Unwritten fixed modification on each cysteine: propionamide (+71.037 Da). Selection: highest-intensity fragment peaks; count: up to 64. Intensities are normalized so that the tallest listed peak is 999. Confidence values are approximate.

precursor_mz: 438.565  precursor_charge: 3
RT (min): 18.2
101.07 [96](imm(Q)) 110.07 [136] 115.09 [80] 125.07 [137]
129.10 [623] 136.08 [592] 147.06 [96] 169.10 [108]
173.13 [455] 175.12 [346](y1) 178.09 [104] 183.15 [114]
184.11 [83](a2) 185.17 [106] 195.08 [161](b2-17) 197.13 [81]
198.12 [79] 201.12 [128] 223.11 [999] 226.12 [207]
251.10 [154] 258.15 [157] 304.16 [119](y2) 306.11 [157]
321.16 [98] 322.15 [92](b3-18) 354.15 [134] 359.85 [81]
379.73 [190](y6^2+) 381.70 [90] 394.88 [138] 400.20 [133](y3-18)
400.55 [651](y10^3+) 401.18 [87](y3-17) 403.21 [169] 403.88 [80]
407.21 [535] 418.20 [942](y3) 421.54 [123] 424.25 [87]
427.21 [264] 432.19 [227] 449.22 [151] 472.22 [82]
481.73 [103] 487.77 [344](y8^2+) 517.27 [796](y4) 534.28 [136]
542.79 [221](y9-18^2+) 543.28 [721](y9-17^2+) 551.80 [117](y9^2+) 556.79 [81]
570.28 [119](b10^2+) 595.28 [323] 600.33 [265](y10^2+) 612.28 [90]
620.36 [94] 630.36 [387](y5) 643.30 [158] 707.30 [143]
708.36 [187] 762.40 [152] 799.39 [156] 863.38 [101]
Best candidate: NPQTDKLVNER, 99%
Share of listed intensity explained: 41%; Bond coverage: 9 of 10; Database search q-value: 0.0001

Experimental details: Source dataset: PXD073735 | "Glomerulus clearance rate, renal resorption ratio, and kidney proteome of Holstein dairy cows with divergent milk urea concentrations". The specimen is from Bos taurus. enzyme=trypsin. Measurements were performed with Q Exactive HF as the instrument.